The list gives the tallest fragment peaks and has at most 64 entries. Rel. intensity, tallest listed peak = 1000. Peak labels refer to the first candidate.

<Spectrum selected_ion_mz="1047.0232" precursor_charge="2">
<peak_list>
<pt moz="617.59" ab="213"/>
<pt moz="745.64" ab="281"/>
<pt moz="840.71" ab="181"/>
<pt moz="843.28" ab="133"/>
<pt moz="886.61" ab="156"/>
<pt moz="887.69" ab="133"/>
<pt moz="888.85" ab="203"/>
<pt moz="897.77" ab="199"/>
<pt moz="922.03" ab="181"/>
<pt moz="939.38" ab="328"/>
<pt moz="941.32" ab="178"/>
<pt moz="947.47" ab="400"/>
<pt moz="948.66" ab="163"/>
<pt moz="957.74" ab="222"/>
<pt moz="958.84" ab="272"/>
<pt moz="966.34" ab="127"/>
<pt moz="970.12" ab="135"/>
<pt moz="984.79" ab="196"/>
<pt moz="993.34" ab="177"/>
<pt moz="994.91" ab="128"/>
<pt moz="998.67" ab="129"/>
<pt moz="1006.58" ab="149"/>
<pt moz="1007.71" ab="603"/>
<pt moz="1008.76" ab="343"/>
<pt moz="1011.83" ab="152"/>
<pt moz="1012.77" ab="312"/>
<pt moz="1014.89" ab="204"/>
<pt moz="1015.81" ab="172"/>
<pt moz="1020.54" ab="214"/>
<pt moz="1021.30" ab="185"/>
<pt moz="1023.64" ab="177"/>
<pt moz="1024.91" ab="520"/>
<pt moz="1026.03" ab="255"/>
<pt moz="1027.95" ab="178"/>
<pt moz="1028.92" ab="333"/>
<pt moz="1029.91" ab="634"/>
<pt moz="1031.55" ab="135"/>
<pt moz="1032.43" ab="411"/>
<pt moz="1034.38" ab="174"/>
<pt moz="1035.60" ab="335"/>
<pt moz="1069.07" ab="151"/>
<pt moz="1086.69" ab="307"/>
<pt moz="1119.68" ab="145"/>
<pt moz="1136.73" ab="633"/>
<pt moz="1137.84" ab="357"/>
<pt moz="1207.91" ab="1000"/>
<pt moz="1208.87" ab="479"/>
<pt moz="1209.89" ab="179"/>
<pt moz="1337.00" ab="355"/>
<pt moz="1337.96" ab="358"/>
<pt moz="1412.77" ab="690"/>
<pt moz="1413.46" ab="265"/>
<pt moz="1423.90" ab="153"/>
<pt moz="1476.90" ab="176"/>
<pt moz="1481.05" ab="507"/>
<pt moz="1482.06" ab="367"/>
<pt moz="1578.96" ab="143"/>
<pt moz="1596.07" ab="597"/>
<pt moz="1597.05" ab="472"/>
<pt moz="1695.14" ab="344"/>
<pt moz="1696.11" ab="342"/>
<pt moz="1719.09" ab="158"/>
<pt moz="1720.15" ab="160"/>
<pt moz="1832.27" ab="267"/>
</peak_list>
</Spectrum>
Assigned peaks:
mz,ion
617.59,y5
745.64,y6
1007.71,y8
1136.73,y9
1207.91,y10
1337.00,y11
1423.90,y12
1481.05,y13
1596.07,y14
1695.14,y15
897.77,y16++
886.61,b9
957.74,b10
1086.69,b11
1476.90,b14
1719.09,b16
1832.27,b17
1578.96,y14-NH3
1008.76,y8 isotope
1137.84,y9 isotope
1208.87,y10 isotope
1337.96,y11 isotope
1482.06,y13 isotope
1597.05,y14 isotope
1696.11,y15 isotope
1720.15,b16 isotope
Candidates, best first:
1. VTVVVDGSEAEDFQELLSR 99%
Precursor mass error: -0.3 ppm
Bond coverage: 13 of 18
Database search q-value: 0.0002

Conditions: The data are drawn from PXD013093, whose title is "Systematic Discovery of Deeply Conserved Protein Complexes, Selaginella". Sampled organism(s): Selaginella moellendorffii. Sample details: run type: fraction series; material: green tissue; extract: native protein extract, size exclusion chromatography; fraction: SEC fraction 04. The proteins underwent trypsin digestion. The spectra were recorded on Orbitrap Fusion Lumos. Fragment m/z values are accurate only to about 0.5.